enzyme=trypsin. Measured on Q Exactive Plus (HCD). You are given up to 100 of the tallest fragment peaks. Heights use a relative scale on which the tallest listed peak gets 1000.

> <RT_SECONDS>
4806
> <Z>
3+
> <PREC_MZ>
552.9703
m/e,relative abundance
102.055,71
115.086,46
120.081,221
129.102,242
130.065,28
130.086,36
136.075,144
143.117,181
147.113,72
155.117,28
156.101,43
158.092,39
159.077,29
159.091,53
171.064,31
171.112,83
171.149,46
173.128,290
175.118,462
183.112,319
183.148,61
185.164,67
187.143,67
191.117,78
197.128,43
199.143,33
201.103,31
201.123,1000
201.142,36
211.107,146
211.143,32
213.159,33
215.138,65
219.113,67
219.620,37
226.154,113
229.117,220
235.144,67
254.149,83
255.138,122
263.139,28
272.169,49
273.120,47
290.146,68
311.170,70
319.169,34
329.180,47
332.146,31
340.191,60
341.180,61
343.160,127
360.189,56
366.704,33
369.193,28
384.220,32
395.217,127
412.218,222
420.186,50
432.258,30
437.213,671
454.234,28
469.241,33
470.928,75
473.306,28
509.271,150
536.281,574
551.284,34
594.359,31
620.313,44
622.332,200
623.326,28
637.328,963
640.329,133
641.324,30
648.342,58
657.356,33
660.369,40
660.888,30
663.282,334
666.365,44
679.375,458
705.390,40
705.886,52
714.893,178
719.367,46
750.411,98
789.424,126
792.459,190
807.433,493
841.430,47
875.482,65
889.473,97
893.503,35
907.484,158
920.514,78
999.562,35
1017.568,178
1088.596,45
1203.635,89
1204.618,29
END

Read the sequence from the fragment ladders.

Precursor record: m/z 552.9703 | charge 3+ | neutral mass 1655.889 Da.

We read the y series from the C-terminus, starting from water plus a proton (19.018):
y1 175.118: +156.100 = R
y2 290.146: +115.028 = D
y3 437.213: +147.067 = F
y4 536.281: +99.068 = V
y5 637.328: +101.047 = T
y6 750.411: +113.083 = L/I
y7 807.433: +57.022 = G
y8 920.514: +113.081 = L/I
y9 1017.568: +97.054 = P
y10 1088.596: +71.028 = A
y11 1203.635: +115.039 = D
From the end of the y ladder to the whole peptide (MH+): 453.26 = a stretch of undetermined residues

Beginning at a proton (1.007), read the b ions from the N-terminus:
b2 229.117: +228.110 = possibly D + L/I, or E + V, or M + P (order not shown)
b(n) 640.329: +411.212 = a stretch of undetermined residues
b(n) 907.484: +267.155 = a stretch of undetermined residues

Joining the ladders at b 229.117 and y 1203.635: 225.15 = possibly K + P (order not shown)

Sequence with mass gaps: [228.110][225.15]DAPLGLTVFDR. L is written for L/I.

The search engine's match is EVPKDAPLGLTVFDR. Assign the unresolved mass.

228.110 = EV (calculated 228.111)
225.15 = PK (calculated 225.148)
Total: 1655.888 Da calculated, 1655.889 Da from the precursor.

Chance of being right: 0.99
Marked peaks:
a2 201.123
y5 637.328
y3 437.213
y4 536.281
y7 807.433
y1 175.118
int(PKDA) 412.218
Imm-F 120.081
b2 229.117
int(LG-CO) 143.117
y9 1017.568
y13²⁺ 714.893
b9 907.484
int(PKDAP) 509.271
b2-H2O 211.107
b6 640.329
y7-H2O²⁺ 395.217
y7-H2O 789.424
int(PK) 226.154
y6 750.411
b9-H2O 889.473
y11 1203.635
int(LG) 171.112
y8 920.514
a1 102.055
y2 290.146
int(LT-CO) 187.143
y3²⁺ 219.113
int(LT) 215.138
int(PKD) 341.180
int(PL-CO) 183.148
b7-H2O²⁺ 360.189
y13-H2O²⁺ 705.886
y3-NH3 420.186
y2-NH3 273.120
b7-H2O 719.367
y10 1088.596
y12²⁺ 666.365
int(VP) 197.128
y1-NH3 158.092
y9-H2O 999.562
y5²⁺ 319.169
b5-H2O 551.284
y6-H2O²⁺ 366.704
y12-H2O²⁺ 657.356
int(PL) 211.143
b7²⁺ 369.193